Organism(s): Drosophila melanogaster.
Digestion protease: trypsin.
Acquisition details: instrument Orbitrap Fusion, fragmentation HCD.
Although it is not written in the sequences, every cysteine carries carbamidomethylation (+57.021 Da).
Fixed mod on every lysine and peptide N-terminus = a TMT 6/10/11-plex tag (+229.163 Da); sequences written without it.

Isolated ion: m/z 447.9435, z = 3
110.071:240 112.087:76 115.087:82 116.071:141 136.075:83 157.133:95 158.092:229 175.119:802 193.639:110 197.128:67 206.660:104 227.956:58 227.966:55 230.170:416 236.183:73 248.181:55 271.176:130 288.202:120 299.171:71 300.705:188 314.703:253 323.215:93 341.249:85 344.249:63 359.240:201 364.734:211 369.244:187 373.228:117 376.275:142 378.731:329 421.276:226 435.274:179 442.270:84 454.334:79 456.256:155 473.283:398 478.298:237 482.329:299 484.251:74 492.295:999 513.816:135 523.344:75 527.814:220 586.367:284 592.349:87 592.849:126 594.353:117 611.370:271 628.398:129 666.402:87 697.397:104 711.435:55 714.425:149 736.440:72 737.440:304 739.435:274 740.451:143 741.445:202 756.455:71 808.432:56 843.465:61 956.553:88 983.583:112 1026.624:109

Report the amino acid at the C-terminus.
That is arginine (R).

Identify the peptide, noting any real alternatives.
RLQ[Deamidated]QLNAIR - 99%

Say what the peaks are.
112.09 (R-NH3 immonium); 158.09 (y1-NH3); 175.12 (y1); 193.64 (b1++); 230.17 (intact tag); 271.18 (y2-NH3); 288.20 (y2); 299.17 (internal-LNA); 314.70 (b3++); 359.24 (y3); 378.73 (b4++); 435.27 (b5++); 442.27 (p-NH3+++); 456.26 (y4-NH3); 473.28 (y4); 482.33 (b2-NH3); 492.30 (b6++); 527.81 (b7++); 586.37 (y5); 611.37 (b3-NH3); 628.40 (b3); 697.40 (y6-NH3); 714.43 (y6); 739.44 (b4-NH3); 756.46 (b4); 843.47 (y7); 956.55 (y8); 983.58 (b6)